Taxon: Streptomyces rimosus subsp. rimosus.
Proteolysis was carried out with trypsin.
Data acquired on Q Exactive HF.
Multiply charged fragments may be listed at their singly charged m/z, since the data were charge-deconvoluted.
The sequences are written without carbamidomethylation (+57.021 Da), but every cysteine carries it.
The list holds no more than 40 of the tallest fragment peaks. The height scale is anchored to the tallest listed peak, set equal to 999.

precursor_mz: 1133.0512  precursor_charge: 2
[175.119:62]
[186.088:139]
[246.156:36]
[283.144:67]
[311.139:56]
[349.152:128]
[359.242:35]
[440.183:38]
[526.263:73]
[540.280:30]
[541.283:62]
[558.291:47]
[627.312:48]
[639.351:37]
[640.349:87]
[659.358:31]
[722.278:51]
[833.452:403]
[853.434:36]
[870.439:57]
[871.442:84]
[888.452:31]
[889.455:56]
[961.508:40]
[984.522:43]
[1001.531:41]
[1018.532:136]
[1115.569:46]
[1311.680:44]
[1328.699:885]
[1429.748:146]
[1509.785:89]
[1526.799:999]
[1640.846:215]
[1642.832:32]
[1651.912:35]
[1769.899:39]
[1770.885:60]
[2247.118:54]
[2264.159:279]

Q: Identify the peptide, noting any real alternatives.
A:
1. GQYFENPTPVNGQPFTEIAR	secure, 99%

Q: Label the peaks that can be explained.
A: y14 (1526.799) | y12 (1328.699) | y7 (833.452) | y15 (1640.846) | y13 (1429.748) | b2 (186.088) | y9 (1018.532) | b3 (349.152) | y14-17 (1509.785) | internal YF-28 (283.144) | y1 (175.119) | internal YF (311.139) | b6-17 (722.278) | y12-17 (1311.680) | y8 (961.508) | y16 (1769.899) | internal YFE (440.183) | y2 (246.156) | y3 (359.242)